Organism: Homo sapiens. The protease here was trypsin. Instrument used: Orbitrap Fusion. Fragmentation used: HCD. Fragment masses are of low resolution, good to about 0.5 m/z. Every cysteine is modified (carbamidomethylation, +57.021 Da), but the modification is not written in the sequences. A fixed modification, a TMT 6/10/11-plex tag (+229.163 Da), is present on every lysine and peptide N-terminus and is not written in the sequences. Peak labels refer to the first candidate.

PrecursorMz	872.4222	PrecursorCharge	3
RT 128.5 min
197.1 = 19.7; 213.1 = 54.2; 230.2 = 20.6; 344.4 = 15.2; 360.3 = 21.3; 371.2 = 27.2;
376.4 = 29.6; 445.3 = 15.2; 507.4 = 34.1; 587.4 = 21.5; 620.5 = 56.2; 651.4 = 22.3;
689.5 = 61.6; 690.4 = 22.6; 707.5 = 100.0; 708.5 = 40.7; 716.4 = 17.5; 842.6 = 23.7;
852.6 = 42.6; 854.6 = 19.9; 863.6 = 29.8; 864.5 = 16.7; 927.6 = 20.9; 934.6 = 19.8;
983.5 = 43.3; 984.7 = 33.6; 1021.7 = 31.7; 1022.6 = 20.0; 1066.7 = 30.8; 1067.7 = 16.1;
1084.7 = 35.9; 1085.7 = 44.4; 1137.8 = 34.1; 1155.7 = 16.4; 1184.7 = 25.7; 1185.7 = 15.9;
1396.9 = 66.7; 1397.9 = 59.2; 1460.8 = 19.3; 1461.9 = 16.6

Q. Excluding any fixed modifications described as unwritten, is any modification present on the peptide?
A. Yes, namely oxidation on M19.

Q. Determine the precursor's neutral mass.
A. Mass (neutral) 2614.245 Da, computed as (m/z − 1.00728) × 3.

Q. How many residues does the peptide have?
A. Length: 20 residues.

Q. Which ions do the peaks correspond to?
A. 651.4 [y5], 927.6 [y7], 1085.7 [y9], 1460.8 [y12], 344.4 [b1], 507.4 [b2], 620.5 [b3], 707.5 [b4], 1084.7 [b7], 1155.7 [b8], 689.5 [b4-18], 1066.7 [b7-18], 1137.8 [b8-18], 842.6 [a5], 690.4 [b4-18 M+1], 708.5 [b4 M+1], 1067.7 [b7-18 M+1], 1461.9 [y12 M+1]

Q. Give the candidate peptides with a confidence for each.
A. NYLSYLTAPDYSAFETDIM[Oxidation]R
Estimated confidence: 99%

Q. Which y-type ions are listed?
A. y5, y7, y9 and y12.

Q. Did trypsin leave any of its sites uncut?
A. Count: 0.